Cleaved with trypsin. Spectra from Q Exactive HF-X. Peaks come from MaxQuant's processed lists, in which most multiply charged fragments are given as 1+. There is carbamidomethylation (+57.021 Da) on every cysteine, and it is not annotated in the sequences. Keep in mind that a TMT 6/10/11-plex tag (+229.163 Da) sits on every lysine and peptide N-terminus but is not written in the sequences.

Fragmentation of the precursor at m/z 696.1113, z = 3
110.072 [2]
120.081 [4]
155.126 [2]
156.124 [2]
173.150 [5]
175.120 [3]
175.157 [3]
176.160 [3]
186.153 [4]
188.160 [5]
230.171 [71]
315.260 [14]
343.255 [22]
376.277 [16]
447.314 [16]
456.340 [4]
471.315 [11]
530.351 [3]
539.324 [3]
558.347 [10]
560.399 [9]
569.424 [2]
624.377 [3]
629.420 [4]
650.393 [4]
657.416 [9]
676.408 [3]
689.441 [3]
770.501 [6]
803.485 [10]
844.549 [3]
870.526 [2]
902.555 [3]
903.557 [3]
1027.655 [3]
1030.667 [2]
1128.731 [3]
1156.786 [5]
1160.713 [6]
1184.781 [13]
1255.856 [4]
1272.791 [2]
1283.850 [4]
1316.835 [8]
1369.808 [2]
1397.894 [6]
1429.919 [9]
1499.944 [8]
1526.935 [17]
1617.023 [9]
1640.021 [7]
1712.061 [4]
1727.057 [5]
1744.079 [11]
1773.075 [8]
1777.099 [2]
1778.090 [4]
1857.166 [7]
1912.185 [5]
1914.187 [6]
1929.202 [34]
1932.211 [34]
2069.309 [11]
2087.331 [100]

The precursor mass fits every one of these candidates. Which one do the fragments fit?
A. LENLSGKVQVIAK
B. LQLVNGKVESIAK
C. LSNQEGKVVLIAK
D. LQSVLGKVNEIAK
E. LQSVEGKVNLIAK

Option: D; peptide: LQSVLGKVNEIAK. Counting the matched b and y ions gives 8 for A, 8 for B, 7 for C, 19 for D and 12 for E.

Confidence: 99%
Peak identities: 230.171 whole tag; 315.260 a1; 343.255 b1; 376.277 y1; 447.314 y2; 471.315 b2; 530.351 a3; 558.347 b3; 560.399 y3; 629.420 a4; 657.416 b4; 689.441 y4; 770.501 b5; 803.485 y5; 902.555 y6; 1156.786 a7; 1184.781 b7; 1255.856 a8; 1283.850 b8; 1316.835 y8; 1397.894 b9; 1429.919 y9; 1526.935 b10; 1640.021 b11; 1727.057 y12-NH3; 1744.079 y12